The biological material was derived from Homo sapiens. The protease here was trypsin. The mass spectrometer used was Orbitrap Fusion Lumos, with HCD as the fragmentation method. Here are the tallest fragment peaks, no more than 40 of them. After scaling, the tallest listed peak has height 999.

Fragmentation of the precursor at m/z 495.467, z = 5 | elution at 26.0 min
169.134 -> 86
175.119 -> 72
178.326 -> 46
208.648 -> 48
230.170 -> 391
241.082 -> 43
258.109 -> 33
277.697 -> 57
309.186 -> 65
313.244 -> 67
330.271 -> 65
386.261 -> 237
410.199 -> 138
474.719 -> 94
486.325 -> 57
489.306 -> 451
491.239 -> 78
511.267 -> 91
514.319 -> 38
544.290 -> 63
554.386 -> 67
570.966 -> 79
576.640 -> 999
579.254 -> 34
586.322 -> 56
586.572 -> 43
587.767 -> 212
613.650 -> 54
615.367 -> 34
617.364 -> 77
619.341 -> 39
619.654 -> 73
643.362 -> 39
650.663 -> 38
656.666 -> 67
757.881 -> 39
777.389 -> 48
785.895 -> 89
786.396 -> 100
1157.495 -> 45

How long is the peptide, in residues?
Length: 17 residues.

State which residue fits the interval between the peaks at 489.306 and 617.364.
The interval measures 128.058 and matches glutamine (Q), residue mass 128.059.

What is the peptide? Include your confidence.
MK[+229.1629]QEPVK[+229.1629]PEEGRDMANR (prob. 99%)

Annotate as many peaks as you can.
576.640	y13(3+)
489.306	b2
230.170	cleaved tag
587.767	y10(2+)
410.199	y7(2+)
474.719	y8(2+)
511.267	y11(3+)
491.239	y4
617.364	b3
619.654	y14(3+)
175.119	y1
554.386	int. PVK[+229.1629]
309.186	b3(2+)
544.290	y12(3+)
486.325	int. K[+229.1629]Q
1157.495	y10-17
757.881	y11-17(2+)
579.254	y10-17(2+)
615.367	int. K[+229.1629]QE
258.109	int. QE